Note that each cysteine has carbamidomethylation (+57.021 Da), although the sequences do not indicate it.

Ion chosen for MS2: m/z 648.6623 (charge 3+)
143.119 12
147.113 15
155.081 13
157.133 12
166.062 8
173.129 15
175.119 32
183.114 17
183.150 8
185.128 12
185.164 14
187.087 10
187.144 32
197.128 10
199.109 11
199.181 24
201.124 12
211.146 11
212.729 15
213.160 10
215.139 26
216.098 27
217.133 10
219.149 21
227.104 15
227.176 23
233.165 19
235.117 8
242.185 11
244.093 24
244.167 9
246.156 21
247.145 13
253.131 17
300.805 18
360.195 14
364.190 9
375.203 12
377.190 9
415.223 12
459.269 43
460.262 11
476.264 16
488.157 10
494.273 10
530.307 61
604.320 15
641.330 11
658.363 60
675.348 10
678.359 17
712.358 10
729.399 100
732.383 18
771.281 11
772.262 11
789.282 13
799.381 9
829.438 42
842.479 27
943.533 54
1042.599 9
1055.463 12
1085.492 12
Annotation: y1 +R = 175.119, y2 +A = 246.156, y3 +N = 360.195, y4 +V = 459.269, y5 +A = 530.307, y6 +Q = 658.363, y7 +A = 729.399, y8 +L = 842.479, y9 +T = 943.533, y10 +V = 1042.599, b2 +NE = 244.093, b4 +ED = 488.157, b7 +ATE = 789.282, y6-NH3 = 641.330, b7-H2O = 771.281, b7-NH3 = 772.262, a2 = 216.098, internal LA-CO = 157.133, internal VT-CO = 173.129, internal VT-H2O = 183.114, internal LA = 185.128, internal LV-CO = 185.164, internal TL-CO = 187.144, internal TL-H2O = 197.128, internal VT = 201.124, internal LV = 213.160, internal TL = 215.139
Candidate: NEEDATELVTLAQAVNAR
Confidence: secure
Modified residues: none
Precursor mass error: +2.8 ppm
Intensity explained: 57%
Observed mass: 1942.965 Da

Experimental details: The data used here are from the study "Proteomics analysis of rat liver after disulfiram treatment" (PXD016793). Species sampled: Rattus norvegicus. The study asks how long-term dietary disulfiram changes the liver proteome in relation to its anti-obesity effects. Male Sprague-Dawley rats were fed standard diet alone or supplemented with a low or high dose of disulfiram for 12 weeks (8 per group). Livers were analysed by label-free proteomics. Experimental condition: strain: Sprague-Dawley; material: liver; treatment: none (standard diet alone); dose: 0 mg/kg body weight; medium: standard diet; time: 12 weeks. Cleavage enzyme: trypsin. Run on Q Exactive, fragmented with HCD.